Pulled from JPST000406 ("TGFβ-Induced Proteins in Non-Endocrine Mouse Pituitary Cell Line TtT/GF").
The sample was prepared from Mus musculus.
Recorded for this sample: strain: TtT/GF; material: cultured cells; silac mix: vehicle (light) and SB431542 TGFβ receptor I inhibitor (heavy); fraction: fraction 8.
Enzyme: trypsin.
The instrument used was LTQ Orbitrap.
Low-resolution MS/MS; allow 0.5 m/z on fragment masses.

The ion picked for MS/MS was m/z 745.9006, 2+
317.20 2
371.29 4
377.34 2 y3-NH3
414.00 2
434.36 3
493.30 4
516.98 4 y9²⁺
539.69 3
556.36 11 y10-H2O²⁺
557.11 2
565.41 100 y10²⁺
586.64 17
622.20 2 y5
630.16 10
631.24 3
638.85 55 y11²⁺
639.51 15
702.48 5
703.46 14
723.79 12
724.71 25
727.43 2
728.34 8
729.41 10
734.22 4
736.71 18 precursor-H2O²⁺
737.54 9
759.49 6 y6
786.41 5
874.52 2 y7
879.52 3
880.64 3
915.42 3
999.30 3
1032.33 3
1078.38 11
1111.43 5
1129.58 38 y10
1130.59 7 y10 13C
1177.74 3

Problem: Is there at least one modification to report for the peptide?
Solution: The answer is yes: a heavy SILAC label on K13.

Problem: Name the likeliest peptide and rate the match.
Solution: TLFPGTDHIDQLK(+6) (confidence 0.99)